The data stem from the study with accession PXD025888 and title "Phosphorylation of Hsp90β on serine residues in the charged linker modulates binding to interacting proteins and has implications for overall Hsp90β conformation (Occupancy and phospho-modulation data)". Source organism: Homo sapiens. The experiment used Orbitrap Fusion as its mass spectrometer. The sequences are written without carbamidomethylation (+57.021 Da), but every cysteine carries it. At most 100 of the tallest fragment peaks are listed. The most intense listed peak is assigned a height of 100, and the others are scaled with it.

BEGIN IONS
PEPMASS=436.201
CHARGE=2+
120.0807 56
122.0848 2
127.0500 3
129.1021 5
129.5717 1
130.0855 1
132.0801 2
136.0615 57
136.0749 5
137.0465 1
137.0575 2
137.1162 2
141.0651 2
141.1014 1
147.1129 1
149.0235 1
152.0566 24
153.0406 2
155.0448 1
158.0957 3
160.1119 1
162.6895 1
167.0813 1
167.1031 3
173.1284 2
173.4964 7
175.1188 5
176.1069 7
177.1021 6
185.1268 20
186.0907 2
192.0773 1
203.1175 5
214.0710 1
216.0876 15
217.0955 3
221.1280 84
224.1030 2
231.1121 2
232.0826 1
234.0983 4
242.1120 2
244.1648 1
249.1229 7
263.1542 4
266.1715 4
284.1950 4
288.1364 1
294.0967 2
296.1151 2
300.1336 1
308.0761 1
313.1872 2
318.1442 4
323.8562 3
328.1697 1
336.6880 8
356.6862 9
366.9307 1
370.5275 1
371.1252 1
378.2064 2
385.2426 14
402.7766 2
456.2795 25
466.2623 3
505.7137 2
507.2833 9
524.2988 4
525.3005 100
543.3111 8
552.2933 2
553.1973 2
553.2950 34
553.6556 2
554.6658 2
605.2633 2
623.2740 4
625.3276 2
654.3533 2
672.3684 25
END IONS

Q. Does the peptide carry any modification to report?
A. Yes, it carries phosphorylation on S3 and a heavy SILAC label on R7.

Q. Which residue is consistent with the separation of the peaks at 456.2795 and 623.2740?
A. The match is serine (S) with phosphorylation: gap 166.9945, residue mass 166.9984.

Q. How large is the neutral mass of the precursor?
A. Neutral mass: 870.387 Da; formula: (m/z − 1.00728) × 2.

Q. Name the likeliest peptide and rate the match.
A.
1) TFS(+79.97)ATVR(+10.01) | confident

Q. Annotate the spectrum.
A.
m/z 120.0807: immonium F
m/z 185.1268: y1+
m/z 221.1280: a2+
m/z 231.1121: b2-H2O+
m/z 249.1229: b2+
m/z 263.1542: y5-H3PO4++
m/z 284.1950: y2+
m/z 318.1442: b3-H3PO4+
m/z 336.6880: y6-H3PO4++
m/z 385.2426: y3+
m/z 456.2795: y4+
m/z 525.3005: y5-H3PO4+
m/z 605.2633: y5-H2O+
m/z 623.2740: y5+
m/z 672.3684: y6-H3PO4+